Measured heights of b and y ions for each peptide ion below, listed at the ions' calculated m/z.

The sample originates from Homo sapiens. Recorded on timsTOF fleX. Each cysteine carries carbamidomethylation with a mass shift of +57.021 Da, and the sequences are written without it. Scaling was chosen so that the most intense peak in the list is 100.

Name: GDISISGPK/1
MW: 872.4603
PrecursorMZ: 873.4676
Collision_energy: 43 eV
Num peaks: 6
388.219 100 y4
501.303 57 y5
588.335 70 y6
630.309 68 b7
701.419 89 y7
727.362 67 b8

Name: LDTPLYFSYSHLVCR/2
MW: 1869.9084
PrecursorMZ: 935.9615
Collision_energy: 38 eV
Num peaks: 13
427.219 49 b4
434.218 33 y3
540.303 63 b5
547.302 52 y4
684.361 49 y5
703.366 38 b6
771.393 32 y6
850.435 32 b7
934.456 8 y7
937.467 100 b8
1021.488 28 y8
1168.557 73 y9
1331.620 47 y10

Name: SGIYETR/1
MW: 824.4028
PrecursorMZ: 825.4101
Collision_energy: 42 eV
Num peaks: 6
258.145 100 b3
276.167 87 y2
421.208 70 b4
550.251 85 b5
568.273 87 y4
651.298 91 b6

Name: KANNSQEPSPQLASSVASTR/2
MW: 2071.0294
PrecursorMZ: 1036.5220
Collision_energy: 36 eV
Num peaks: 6
363.199 84 y3
620.336 100 y6
772.358 72 b7
778.405 42 y8
891.489 96 y9
956.443 78 b9

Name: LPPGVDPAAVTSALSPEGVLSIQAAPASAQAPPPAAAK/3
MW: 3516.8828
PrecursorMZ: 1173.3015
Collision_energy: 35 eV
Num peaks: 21
457.277 26 y5
464.287 88 b5
579.314 27 b6
588.822 100 y13^2+
651.382 62 y7
722.420 55 y8
723.889 74 y16^2+
780.431 84 y17^2+
818.441 72 b9
880.489 54 y19^2+
921.515 29 y10
1008.547 58 y11
1071.581 90 y23^2+
1115.097 88 y24^2+
1171.639 65 y25^2+
1176.626 95 b13
1176.637 59 y13
1247.674 25 y14
1289.710 25 b14
1318.711 30 y15
1376.742 43 b15

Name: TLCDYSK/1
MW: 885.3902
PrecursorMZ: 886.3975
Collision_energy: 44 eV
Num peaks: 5
397.208 67 y3
490.197 90 b4
512.235 96 y4
653.260 100 b5
672.266 49 y5

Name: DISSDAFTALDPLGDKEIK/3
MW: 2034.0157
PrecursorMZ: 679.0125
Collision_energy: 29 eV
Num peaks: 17
229.118 61 b2
450.263 59 y8^2+
589.246 20 b6
599.838 36 y11^2+
650.361 35 y12^2+
689.383 18 y6
723.896 36 y13^2+
736.315 5 b7
759.414 33 y14^2+
816.928 48 y15^2+
860.444 59 y16^2+
899.520 19 y8
903.960 100 y17^2+
1014.547 12 y9
1127.631 19 y10
1198.668 33 y11
1299.715 16 y12

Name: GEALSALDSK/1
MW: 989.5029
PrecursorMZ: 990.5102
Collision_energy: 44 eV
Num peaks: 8
458.225 54 b5
462.256 62 y4
529.262 61 b6
620.325 66 y6
642.346 83 b7
733.409 66 y7
757.373 100 b8
804.446 47 y8

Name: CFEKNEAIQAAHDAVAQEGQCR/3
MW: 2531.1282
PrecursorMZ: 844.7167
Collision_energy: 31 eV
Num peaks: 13
596.277 84 b10^2+
635.783 71 y11^2+
649.272 49 y5
757.838 60 b13^2+
770.850 66 y14^2+
777.331 75 y6
808.329 48 b6
842.891 73 b15^2+
848.368 23 y7
878.410 23 b16^2+
1006.960 74 b18^2+
1035.471 54 b19^2+
1048.500 100 y19^2+

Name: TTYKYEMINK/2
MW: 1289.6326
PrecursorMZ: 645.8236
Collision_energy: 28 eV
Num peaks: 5
505.280 100 y4
797.386 63 y6
1030.491 80 b8
1088.544 86 y8
1144.534 20 b9

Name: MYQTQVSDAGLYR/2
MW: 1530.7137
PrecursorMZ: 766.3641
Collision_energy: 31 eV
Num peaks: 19
295.111 44 b2
338.182 19 y2
423.170 84 b3
451.266 44 y3
508.288 48 y4
524.217 50 b4
579.325 78 y5
652.276 16 b5
694.352 44 y6
751.344 61 b6
781.384 100 y7
838.376 40 b7
880.452 95 y8
953.403 51 b8
1008.511 76 y9
1024.440 56 b9
1109.559 39 y10
1194.546 72 b11
1237.617 40 y11

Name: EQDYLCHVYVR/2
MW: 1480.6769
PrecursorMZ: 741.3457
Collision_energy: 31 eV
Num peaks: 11
437.251 100 y3
536.199 48 b4
536.319 26 y4
649.283 10 b5
673.378 57 y5
809.313 51 b6
833.409 63 y6
946.493 62 y7
1045.441 20 b8
1224.583 27 y9
1307.573 46 b10